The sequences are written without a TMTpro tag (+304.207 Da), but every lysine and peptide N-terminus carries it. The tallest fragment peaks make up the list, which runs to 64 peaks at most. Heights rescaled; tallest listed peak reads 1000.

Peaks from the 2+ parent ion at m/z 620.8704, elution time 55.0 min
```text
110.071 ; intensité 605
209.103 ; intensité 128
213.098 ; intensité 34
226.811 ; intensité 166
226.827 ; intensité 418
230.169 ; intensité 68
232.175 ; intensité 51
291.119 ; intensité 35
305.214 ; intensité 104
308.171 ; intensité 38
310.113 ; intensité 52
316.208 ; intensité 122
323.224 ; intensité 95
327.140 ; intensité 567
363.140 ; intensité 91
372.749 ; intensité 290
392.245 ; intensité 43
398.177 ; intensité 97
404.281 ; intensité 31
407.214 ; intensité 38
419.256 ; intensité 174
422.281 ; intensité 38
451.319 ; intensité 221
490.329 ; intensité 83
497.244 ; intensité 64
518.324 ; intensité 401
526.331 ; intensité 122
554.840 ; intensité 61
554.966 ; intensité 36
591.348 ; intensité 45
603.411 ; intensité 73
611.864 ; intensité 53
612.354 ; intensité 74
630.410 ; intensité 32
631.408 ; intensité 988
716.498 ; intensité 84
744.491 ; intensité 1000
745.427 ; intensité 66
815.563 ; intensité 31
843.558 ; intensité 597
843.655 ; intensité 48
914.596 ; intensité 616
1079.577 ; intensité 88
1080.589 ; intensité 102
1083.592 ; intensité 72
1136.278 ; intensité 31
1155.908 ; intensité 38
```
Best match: NVLIVAHGN
Estimated confidence: 99%
Mods: only the fixed ones; Calculated mass: 1239.7260 Da; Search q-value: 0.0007; From protein: 2,3-bisphosphoglycerate-dependent phosphoglycerate mutase (gpmA, Q6MJP3); Species: Bdellovibrio bacteriovorus; Neutral mass: 1239.726 Da; Cleavage: one end was not made by the enzyme; Order taken from the database: none
Ion assignments:
744.491 b4
631.408 b3
914.596 b6
110.071 immonium H
843.558 b5
327.140 y3
518.324 b2
419.256 b1
209.103 internal-AH
526.331 b7^2
305.214 cleaved tag
398.177 y4
716.498 a4
490.329 a2
612.354 prec-NH3^2
603.411 a3
497.244 y5
554.840 b8^2
611.864 prec-H2O^2
310.113 y3-NH3
308.171 internal-VAH
815.563 a5

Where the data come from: Protein cleavage by trypsin. Acquired on Orbitrap Fusion Lumos.